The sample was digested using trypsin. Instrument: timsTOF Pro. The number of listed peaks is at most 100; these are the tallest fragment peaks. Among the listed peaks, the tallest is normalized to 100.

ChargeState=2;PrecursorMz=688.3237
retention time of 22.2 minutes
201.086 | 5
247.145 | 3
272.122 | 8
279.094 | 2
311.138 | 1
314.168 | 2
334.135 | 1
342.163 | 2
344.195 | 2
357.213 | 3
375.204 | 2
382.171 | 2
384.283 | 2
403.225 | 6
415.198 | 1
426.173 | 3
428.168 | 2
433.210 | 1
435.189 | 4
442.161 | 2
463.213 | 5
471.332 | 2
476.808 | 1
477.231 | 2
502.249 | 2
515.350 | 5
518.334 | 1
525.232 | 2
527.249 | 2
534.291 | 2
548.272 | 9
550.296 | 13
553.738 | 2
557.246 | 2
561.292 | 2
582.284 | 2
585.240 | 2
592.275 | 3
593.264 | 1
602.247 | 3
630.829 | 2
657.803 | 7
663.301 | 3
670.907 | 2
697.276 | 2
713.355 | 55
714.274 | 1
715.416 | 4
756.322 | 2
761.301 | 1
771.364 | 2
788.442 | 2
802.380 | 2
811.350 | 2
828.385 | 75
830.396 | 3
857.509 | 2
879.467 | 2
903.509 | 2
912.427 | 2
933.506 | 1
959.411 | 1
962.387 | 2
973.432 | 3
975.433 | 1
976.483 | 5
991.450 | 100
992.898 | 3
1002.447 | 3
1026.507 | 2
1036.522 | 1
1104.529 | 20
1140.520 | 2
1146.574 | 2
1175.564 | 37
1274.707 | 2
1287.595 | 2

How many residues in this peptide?
11 amino acid residues.

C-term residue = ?
The residue is arginine (R).

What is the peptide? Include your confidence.
AEALYDYFVER 99%

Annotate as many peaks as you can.
* 201.086 = b2
* 247.145 = int FV
* 272.122 = b3
* 279.094 = int YD
* 311.138 = int YF
* 314.168 = int EAL
* 403.225 = y3
* 442.161 = int YDY
* 463.213 = int ALYD
* 477.231 = int EALY
* 525.232 = int DYFV
* 548.272 = b5
* 550.296 = y4
* 663.301 = b6
* 713.355 = y5
* 811.350 = y6-NH3
* 828.385 = y6
* 973.432 = b8
* 991.450 = y7
* 1104.529 = y8
* 1175.564 = y9
* 1287.595 = y10-NH3

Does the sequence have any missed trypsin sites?
No.

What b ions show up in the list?
b2, b3, b5, b6 and b8.

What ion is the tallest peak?
The ion observed at m/z 991.450 is y7. It represents the last 7 residues (YDYFVER), charge 1+.